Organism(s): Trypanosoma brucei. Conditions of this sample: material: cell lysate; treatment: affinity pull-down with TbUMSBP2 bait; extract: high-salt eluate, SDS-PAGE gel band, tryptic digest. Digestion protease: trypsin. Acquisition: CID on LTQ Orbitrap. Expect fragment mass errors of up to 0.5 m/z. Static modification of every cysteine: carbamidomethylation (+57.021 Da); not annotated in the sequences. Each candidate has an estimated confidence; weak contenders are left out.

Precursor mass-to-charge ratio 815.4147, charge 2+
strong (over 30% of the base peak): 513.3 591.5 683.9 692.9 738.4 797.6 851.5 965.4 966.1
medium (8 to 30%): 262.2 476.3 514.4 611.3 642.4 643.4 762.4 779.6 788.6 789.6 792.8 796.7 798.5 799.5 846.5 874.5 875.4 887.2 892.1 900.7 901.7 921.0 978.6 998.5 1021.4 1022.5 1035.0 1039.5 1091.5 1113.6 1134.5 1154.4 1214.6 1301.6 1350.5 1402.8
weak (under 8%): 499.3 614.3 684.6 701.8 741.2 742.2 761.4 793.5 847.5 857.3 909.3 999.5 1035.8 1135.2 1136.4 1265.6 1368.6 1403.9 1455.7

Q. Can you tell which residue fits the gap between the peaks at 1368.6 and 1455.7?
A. The residue matching the gap of 87.1 is serine (S), residue mass 87.0.

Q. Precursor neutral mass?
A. That works out to 1628.815 Da: (m/z − 1.00728) × 2.

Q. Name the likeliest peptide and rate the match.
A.
* LNTSTDFLFDTLSR (confidence 99%)

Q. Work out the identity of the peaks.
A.
* 262.2 = y2
* 476.3 = y4
* 499.3 = b5-H2O
* 591.5 = y5
* 614.3 = b6-H2O
* 642.4 = y11-H2O²⁺
* 692.9 = y12-H2O²⁺
* 701.8 = y12²⁺
* 738.4 = y6
* 761.4 = b7-H2O
* 762.4 = b7-NH3
* 851.5 = y7
* 874.5 = b8-H2O
* 875.4 = b8-NH3
* 998.5 = y8
* 999.5 = y8 13C
* 1021.4 = b9-H2O
* 1022.5 = b9-NH3
* 1039.5 = b9
* 1113.6 = y9
* 1154.4 = b10
* 1214.6 = y10
* 1301.6 = y11
* 1368.6 = b12
* 1402.8 = y12
* 1403.9 = y12 13C
* 1455.7 = b13

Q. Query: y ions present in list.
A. y2, y4, y5, y6, y7, y8, y9, y10, y11 and y12.

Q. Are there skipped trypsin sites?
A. No, none.

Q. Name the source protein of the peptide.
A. Xaa-Pro dipeptidase (Tb09.211.4330, Q38D78), residues 163 to 176.